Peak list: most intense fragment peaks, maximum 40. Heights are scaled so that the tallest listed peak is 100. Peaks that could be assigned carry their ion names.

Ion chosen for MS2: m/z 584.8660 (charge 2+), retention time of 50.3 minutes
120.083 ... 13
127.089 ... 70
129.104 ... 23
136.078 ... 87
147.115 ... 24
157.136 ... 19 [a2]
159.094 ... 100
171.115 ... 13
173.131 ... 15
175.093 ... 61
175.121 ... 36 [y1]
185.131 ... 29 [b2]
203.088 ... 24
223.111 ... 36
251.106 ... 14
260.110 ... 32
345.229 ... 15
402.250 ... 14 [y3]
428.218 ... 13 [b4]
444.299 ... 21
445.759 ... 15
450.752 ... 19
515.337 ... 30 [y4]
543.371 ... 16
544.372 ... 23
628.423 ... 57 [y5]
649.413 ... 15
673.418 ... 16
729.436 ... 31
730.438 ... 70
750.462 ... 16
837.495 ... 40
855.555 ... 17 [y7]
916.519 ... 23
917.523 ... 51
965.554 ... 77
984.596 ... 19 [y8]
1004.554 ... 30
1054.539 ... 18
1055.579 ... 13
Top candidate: IAENIIILNR [99%]
Modifications: none | Formula: C52H93N15O15 | Precursor error: +17.0 ppm | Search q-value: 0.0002 | From protein: Uncharacterized protein (CNY62_07655, A0A1D2LNY8) | Organism: Brochothrix thermosphacta | Measured neutral mass: 1167.717 Da
Further peaks fit a co-eluting peptide: YSWGEVVAVR (2+), giving 251.11 = b2, 345.23 = y3, 444.30 = y4, 543.37 = y5, 729.44 = y7

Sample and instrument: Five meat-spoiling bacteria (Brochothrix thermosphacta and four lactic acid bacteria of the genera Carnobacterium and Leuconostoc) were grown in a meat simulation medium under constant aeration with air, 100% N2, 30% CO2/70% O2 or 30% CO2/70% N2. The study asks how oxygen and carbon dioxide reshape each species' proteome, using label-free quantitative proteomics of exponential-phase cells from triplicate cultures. Experimental condition: material: bacterial cells; medium: meat simulation medium; time: exponential growth phase. The digestion used trypsin. How were the spectra acquired? On Q Exactive HF-X, using HCD.